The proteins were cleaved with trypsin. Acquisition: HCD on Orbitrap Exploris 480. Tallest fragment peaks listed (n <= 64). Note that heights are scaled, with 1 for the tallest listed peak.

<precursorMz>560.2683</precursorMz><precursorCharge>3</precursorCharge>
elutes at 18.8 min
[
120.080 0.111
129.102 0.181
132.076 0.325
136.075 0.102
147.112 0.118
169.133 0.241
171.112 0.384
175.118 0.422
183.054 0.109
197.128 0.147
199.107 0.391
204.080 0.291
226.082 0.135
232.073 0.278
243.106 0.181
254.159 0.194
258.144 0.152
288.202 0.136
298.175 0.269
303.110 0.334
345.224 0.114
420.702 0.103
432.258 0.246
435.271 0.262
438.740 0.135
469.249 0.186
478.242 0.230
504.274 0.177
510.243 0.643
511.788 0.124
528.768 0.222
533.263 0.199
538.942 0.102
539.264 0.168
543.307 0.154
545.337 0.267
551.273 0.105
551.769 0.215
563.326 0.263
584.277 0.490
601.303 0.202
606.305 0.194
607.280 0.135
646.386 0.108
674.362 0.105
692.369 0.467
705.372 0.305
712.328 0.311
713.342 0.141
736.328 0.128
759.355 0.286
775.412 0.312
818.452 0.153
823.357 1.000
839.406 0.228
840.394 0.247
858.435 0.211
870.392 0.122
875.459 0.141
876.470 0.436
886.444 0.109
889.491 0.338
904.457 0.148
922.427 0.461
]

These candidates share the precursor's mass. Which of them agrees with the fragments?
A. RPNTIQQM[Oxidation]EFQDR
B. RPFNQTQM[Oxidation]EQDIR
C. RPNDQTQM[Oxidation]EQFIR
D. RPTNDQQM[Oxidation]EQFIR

Option D: RPTNDQQM[Oxidation]EQFIR. Ion matches (b and y): 3 for A, 5 for B, 10 for C and 12 for D.

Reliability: high
Identified fragments: immonium F = 120.080, y1 = 175.118, b2 = 254.159, y2 = 288.202, b7++ = 420.702, y3 = 435.271, b4 = 469.249, y8-H2O++ = 539.264, y4 = 563.326, b5 = 584.277, y5-H2O = 674.362, y5 = 692.369, b6 = 712.328, b7-NH3 = 823.357, y6 = 839.406, b7 = 840.394